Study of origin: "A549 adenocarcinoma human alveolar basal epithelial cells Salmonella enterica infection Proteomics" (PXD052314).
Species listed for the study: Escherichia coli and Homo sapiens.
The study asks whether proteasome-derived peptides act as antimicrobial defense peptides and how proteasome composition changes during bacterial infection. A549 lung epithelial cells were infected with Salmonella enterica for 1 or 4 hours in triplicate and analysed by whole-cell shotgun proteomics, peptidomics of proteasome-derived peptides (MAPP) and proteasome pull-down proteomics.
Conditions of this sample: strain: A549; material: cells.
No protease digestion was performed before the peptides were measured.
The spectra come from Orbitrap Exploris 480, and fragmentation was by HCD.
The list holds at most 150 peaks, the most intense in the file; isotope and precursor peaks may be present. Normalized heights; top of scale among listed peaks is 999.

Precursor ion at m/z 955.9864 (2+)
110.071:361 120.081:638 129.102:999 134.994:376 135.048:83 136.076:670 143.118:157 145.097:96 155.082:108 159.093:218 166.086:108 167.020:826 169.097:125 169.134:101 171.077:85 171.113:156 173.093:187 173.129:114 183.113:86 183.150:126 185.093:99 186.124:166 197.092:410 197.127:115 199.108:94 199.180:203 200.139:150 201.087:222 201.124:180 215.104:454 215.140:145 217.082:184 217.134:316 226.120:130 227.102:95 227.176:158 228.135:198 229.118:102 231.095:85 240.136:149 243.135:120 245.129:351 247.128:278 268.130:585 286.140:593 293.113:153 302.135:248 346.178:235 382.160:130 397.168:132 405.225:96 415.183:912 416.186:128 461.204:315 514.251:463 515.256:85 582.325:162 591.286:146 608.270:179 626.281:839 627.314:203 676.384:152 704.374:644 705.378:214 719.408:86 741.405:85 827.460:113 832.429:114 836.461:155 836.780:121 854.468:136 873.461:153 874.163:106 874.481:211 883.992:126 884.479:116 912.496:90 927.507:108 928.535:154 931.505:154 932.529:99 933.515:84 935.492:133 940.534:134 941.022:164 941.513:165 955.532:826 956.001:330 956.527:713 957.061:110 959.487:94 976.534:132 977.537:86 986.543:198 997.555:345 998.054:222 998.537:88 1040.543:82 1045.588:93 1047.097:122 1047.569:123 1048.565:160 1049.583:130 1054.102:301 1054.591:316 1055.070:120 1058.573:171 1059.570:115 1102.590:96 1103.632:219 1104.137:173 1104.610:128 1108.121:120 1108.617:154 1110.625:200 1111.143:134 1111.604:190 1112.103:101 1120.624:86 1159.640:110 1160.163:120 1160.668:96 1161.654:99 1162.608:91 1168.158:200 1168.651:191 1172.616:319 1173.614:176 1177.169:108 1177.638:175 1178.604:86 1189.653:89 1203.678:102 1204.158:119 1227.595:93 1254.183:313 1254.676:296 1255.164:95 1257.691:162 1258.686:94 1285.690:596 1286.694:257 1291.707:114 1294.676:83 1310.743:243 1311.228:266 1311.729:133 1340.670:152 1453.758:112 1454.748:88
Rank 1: GIEPGHIPGTVNIPFTDF [0.90]
Formula: C89H131N21O26 | Monoisotopic mass: 1909.9574 Da | Error: +0.4 ppm | Explained intensity: 19% | Observed mass: 1909.958 Da | Order taken from the database: G1-I2, E3-H6, P8-T10, P14-F15, T16-D17
Peaks accounted for:
110.071	H immonium
120.081	F immonium
143.118	a2
166.086	y1
171.113	b2
382.160	y3
591.286	b6
608.270	y5-H2O
626.281	y5
704.374	b7
705.378	b7 iso1
873.461	b17(2+)
931.505	a10
959.487	b10
1040.543	b11-H2O
1058.573	b11
1059.570	b11 iso1
1172.616	b12
1173.614	b12 iso1
1257.691	a13
1258.686	a13 iso1
1285.690	b13
1286.694	b13 iso1